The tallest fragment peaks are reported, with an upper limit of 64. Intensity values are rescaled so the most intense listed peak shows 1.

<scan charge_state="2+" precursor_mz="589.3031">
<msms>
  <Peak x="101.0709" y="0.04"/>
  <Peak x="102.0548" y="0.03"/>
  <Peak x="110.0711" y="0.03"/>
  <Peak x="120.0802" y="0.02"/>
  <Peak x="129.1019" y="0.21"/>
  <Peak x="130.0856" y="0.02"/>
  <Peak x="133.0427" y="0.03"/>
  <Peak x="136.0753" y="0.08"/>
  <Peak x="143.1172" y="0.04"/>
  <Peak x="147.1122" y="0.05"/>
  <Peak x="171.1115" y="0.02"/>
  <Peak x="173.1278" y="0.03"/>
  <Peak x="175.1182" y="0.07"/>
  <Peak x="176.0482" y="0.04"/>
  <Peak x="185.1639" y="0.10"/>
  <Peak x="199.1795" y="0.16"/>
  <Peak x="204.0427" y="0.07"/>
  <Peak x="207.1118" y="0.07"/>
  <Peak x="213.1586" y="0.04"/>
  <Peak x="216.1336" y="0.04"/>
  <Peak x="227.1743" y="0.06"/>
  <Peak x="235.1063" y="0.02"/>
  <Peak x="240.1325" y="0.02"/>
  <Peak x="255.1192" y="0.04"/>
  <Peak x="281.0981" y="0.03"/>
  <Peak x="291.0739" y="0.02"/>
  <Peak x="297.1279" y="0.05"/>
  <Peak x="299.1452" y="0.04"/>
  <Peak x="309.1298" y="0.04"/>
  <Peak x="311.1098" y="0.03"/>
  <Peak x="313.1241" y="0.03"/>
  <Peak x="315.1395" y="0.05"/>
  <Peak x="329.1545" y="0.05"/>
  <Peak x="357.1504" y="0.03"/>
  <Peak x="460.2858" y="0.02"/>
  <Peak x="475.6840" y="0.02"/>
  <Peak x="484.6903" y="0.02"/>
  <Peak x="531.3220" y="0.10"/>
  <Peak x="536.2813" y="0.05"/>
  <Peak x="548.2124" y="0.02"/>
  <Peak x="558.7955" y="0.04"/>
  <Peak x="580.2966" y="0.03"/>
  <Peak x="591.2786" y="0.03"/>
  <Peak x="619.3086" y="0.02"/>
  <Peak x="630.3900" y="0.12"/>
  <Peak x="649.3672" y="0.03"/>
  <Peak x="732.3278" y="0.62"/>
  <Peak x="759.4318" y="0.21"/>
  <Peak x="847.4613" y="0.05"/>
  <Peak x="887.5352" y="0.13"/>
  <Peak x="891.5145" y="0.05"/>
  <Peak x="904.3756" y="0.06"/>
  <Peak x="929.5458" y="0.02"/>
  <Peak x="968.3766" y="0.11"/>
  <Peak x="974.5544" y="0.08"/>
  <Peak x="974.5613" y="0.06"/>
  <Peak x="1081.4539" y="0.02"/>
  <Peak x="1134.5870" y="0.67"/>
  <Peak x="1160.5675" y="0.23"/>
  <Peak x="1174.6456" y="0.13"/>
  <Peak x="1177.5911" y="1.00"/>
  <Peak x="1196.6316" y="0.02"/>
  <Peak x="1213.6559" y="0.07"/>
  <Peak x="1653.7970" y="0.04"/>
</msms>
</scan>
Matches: {"[Carbamyl]-C[Carbamidomethyl]SKEVATAIR": "90%"}
Modified residues: carbamylation on the N-terminus and carbamidomethylation on C1; Explained intensity: 35%; Bond coverage: 7 of 9; Neutral mass: 1176.592 Da
Labelled peaks:
102.0548: imm E
133.0427: imm C(cam)
175.1182: y1
176.0482: a1
204.0427: b1
291.0739: b2
315.1395: b5-H2O++
460.2858: y4
531.3220: y5
548.2124: b4
580.2966: precursor-H2O++
630.3900: y6
759.4318: y7
887.5352: y8
974.5613: y9
1177.5911: precursor

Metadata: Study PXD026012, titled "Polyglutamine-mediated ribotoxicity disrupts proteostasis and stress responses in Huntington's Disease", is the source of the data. Species listed for the study: Homo sapiens and Mus musculus. The sample: method: HCD, Orbitrap MS/MS peak list (MaxQuant). The protease used was trypsin. Processing: isotope clusters collapsed and converted to charge 1; other peaks left as measured.